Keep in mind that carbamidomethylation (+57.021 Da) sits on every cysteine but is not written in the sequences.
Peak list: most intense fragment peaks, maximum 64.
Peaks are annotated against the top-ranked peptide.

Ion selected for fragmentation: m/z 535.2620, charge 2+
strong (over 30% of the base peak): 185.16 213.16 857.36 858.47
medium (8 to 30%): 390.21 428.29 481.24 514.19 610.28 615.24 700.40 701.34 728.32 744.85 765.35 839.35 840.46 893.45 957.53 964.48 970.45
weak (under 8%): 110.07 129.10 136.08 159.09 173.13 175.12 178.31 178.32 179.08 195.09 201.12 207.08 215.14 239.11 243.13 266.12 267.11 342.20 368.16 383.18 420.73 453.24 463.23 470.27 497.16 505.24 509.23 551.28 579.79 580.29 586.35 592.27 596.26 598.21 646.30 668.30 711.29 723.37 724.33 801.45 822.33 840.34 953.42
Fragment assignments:
- 514.19: y4
- 615.24: y5
- 728.32: y6
- 857.36: y7
- 970.45: y8
- 213.16: b2
- 342.20: b3
- 497.16: y4-17
- 598.21: y5-17
- 711.29: y6-17
- 839.35: y7-18
- 840.34: y7-17
- 953.42: y8-17
- 185.16: a2
- 215.14: int. LT
- 239.11: int. TH
- 243.13: int. LE
- 267.11: int. HE
- 368.16: int. THE
- 481.24: int. ELTH
- 110.07: Imm-H
Best match: VLELTHEND (prob. 99%)
Theoretical neutral mass: 1068.5088 Da
Mass error: +0.6 ppm
Intensity explained: 45%
Backbone bonds with an ion: 5 of 8
Measured neutral mass: 1068.509 Da
Probably co-isolated: IVGTNGTPALK, charge 2, m/z 535.81; its peaks: y4 428.29, y6 586.35, y7 700.40, y8 801.45, y9 858.47, y10 957.53

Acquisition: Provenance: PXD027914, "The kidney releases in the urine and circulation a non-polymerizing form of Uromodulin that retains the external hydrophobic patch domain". Recorded for this sample: organism: Homo sapiens; method: Orbitrap Fusion Lumos, trypsin digest, EThcD. Protease used: trypsin. Acquired with HCD fragmentation.